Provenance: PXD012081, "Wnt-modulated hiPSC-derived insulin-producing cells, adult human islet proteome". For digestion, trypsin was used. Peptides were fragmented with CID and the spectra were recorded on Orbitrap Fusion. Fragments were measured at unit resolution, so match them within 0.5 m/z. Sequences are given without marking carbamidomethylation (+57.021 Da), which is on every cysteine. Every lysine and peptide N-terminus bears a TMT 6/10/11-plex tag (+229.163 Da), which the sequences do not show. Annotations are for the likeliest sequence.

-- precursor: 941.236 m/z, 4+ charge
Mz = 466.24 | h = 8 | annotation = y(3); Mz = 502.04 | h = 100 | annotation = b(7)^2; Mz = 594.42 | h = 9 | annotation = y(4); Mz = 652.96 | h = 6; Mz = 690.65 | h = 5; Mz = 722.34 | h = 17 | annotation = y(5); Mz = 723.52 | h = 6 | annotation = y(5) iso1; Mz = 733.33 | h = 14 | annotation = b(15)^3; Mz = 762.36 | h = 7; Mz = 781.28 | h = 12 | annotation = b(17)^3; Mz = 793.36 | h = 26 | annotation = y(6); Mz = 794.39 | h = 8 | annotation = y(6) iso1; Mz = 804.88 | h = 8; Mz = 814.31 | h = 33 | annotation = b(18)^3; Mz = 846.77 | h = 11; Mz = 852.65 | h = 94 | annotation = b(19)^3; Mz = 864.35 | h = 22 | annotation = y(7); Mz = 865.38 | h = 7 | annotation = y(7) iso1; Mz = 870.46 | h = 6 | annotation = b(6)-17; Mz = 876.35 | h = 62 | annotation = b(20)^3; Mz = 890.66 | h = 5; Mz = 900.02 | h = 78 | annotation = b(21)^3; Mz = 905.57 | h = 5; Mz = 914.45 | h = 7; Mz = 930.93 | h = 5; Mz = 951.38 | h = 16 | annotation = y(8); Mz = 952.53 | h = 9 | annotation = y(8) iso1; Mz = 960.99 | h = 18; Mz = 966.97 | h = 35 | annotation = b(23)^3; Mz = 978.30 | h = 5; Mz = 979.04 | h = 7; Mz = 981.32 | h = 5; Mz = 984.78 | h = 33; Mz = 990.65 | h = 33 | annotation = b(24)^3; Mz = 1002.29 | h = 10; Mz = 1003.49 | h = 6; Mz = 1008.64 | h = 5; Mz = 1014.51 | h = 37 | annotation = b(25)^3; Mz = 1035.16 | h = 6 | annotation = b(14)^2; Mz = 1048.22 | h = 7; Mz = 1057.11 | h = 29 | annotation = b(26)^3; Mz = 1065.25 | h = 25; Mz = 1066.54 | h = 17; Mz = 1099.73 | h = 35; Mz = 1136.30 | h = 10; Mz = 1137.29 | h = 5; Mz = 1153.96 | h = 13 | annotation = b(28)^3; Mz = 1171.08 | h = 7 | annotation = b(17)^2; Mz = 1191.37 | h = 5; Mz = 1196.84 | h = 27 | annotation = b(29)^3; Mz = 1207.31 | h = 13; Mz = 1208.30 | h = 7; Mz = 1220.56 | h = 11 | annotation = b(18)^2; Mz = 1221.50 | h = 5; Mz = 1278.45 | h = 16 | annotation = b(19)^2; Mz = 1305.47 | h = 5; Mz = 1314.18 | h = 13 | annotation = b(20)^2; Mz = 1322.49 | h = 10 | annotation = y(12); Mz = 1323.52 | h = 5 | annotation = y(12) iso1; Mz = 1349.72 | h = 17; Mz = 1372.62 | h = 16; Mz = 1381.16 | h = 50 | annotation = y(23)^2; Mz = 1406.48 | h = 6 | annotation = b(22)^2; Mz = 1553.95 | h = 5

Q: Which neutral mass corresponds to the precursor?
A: 3760.915 Da; that is (m/z − 1.00728) times 4.

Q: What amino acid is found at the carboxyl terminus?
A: Arginine, written R.

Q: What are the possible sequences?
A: RQSGQTDPLQKEELQSGVDAANSAAQQYQR, confident, 99%

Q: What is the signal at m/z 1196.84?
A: Peak at m/z 1196.84, assigned b(29)^3: the first 29 residues (RQSGQTDPLQKEELQSGVDAANSAAQQYQ), charge 3+.

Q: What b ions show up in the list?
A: b7, b14, b15, b17, b18, b19, b20, b21, b22, b23, b24, b25, b26, b28 and b29.

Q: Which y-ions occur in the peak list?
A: y3, y4, y5, y6, y7, y8, y12 and y23.

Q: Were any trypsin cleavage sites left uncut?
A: 2 missed, following R1 and K11.